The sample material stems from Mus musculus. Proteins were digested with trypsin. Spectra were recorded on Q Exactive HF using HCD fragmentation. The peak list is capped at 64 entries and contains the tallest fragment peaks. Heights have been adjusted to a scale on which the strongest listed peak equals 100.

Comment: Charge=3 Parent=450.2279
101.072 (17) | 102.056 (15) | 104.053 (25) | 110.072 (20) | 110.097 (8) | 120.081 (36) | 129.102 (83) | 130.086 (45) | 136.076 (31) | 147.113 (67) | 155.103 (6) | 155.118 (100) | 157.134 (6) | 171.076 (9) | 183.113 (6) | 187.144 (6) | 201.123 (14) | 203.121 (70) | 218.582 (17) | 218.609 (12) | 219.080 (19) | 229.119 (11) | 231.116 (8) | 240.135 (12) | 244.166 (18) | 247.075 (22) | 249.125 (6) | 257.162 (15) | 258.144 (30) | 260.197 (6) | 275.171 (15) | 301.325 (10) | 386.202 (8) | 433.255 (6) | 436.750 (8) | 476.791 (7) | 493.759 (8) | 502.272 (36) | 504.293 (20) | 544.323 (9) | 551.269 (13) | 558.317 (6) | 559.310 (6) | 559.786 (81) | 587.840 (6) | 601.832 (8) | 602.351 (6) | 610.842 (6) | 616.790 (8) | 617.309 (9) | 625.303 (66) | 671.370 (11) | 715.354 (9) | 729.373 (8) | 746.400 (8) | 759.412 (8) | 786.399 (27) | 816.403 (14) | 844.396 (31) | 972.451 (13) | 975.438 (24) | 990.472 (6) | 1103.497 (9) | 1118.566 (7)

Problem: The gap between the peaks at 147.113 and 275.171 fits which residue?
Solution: A residue mass of 128.059, that of glutamine (Q), matches the observed gap of 128.058.

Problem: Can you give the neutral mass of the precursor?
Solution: 1347.662 Da, calculated as (m/z − 1.00728) × 3.

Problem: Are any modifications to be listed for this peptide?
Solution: No, there is none to report.

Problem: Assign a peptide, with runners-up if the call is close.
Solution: VMDMIRAQEQK (near certain)

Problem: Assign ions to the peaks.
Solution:
101.072: imm Q
102.056: imm E
104.053: imm M
129.102: y1-H2O
130.086: y1-NH3
147.113: y1
203.121: a2
231.116: b2
257.162: y2-H2O
258.144: y2-NH3
275.171: y2
386.202: y3-H2O
436.750: y7²⁺
493.759: y8-NH3²⁺
502.272: y8²⁺
551.269: y9-NH3²⁺
559.786: y9²⁺
616.790: y10-NH3²⁺
625.303: y10²⁺
759.412: y6
1118.566: y9

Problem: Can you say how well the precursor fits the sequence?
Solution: Expected m/z 450.2286; deviation -1.5 ppm.